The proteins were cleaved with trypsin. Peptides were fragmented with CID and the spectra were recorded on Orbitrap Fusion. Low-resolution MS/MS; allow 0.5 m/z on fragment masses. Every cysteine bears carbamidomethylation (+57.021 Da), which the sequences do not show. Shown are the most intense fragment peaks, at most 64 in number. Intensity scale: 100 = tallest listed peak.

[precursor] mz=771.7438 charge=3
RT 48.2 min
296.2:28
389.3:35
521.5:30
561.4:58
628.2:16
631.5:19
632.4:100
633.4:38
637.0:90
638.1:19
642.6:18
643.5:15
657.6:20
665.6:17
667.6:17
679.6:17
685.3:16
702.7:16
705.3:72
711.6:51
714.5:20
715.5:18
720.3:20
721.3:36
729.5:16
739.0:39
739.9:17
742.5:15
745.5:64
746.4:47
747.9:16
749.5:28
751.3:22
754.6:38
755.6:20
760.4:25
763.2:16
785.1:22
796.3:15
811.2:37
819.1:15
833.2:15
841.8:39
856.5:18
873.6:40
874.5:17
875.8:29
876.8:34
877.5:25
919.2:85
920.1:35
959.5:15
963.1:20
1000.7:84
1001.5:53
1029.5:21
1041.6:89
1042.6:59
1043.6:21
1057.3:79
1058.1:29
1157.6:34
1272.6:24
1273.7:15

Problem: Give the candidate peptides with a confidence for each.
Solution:
  VTLYSEAQHKDPAQLAGDITR, probability 99%

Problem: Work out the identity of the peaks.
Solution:
| m/z | ion |
|---|---|
| 389.3 | y3 |
| 561.4 | y5 |
| 632.4 | y6 |
| 745.5 | y7 |
| 873.6 | y8 |
| 1041.6 | y10 |
| 521.5 | y10 2+ |
| 711.6 | y13 2+ |
| 811.2 | y15 2+ |
| 875.8 | y16 2+ |
| 919.2 | y17 2+ |
| 1000.7 | y18 2+ |
| 667.6 | y18 3+ |
| 1057.3 | y19 2+ |
| 705.3 | y19 3+ |
| 739.0 | y20 3+ |
| 1029.5 | b9 |
| 1157.6 | b10 |
| 1272.6 | b11 |
| 637.0 | b11 2+ |
| 685.3 | b12 2+ |
| 721.3 | b13 2+ |
| 785.1 | b14 2+ |
| 841.8 | b15 2+ |
| 876.8 | b16 2+ |
| 963.1 | b18 2+ |
| 856.5 | y8-NH3 |
| 296.2 | b3-H2O |
| 642.6 | b18 3+ or y12 2+ |
| 633.4 | y6 13C |
| 1042.6 | y10 13C |
| 1273.7 | b11 13C |